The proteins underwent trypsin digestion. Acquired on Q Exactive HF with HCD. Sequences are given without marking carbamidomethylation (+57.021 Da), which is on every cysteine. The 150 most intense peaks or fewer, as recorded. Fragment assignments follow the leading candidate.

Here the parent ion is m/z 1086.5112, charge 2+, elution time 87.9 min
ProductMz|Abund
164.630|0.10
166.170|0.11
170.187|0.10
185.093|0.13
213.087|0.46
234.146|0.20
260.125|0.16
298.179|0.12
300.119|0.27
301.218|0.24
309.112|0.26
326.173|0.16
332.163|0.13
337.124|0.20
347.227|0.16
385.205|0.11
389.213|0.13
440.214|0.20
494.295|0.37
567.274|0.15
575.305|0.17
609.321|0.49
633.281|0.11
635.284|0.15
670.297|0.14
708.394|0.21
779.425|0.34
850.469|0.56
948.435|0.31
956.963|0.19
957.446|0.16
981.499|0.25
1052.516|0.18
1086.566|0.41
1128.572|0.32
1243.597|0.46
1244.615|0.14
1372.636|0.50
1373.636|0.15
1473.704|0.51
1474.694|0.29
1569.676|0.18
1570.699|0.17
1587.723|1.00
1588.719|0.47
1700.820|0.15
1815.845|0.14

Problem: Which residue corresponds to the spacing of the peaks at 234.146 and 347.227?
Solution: Gap of 113.081 observed, consistent with residue mass 113.084 for leucine or isoleucine (L/I).

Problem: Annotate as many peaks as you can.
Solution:
mz,ion
185.093,int(SP)
213.087,int(PD)
234.146,y2+
260.125,b3+
300.119,int(SPD)
326.173,int(PDI)
347.227,y3+
440.214,int(PDIN)
494.295,y4+
567.274,b6-H2O+
609.321,y5+
708.394,y6+
779.425,y7+
850.469,y8+
948.435,y17-NH3++
956.963,y17++
981.499,y9+
1128.572,y10+
1243.597,y11+
1372.636,y12+
1373.636,y12+ isotope
1473.704,y13+
1570.699,y14-NH3+
1587.723,y14+
1588.719,y14+ isotope
1700.820,y15+
1815.845,y16+

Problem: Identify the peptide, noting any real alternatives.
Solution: TASPDINTEDFMAAVDFLSK 99%

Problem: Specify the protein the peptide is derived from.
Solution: Membrane protein (PBR_2194, D8DWW6), residues 127 to 146.